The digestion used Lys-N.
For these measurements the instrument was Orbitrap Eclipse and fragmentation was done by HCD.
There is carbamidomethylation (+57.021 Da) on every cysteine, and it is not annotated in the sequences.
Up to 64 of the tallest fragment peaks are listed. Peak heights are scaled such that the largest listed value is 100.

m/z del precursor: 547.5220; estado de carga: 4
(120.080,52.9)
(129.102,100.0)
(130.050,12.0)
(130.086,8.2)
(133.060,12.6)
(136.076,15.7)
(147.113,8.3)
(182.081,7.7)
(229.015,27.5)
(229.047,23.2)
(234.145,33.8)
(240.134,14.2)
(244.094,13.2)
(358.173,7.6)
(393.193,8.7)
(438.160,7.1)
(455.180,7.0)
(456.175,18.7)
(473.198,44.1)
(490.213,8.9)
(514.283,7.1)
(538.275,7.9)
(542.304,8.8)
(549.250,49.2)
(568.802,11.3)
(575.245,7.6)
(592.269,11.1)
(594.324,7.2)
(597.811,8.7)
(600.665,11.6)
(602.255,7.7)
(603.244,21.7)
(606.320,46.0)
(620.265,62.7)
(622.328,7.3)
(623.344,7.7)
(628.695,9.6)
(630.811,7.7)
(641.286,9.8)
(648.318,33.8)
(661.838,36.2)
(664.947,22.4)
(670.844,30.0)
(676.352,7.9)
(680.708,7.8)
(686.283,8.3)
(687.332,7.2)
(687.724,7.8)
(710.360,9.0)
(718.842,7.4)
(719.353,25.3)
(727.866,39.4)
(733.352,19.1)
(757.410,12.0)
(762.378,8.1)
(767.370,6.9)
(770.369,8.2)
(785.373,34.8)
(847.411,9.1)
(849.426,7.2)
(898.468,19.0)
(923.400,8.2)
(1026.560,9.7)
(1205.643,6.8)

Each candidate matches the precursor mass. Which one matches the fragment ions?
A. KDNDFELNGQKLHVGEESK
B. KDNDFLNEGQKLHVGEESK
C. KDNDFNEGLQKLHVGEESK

B fits best.

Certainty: 0.99
Fragment assignments:
* 120.080 = immonium F
* 129.102 = y1-H2O
* 130.086 = y1-NH3
* 147.113 = y1
* 234.145 = y2
* 244.094 = int NE
* 358.173 = b3
* 393.193 = y7^2
* 455.180 = b4-H2O
* 456.175 = b4-NH3
* 473.198 = b4
* 549.250 = y5
* 568.802 = y10-H2O^2
* 592.269 = a5
* 597.811 = y11-NH3^2
* 602.255 = b5-H2O
* 603.244 = b5-NH3
* 606.320 = y11^2
* 620.265 = b5
* 648.318 = y6
* 661.838 = y12-H2O^2
* 670.844 = y12^2
* 719.353 = y13-NH3^2
* 727.866 = y13^2
* 733.352 = b6
* 767.370 = y7-H2O
* 770.369 = b13^2
* 785.373 = y7
* 847.411 = b7
* 849.426 = y15-NH3^2
* 898.468 = y8
* 1026.560 = y9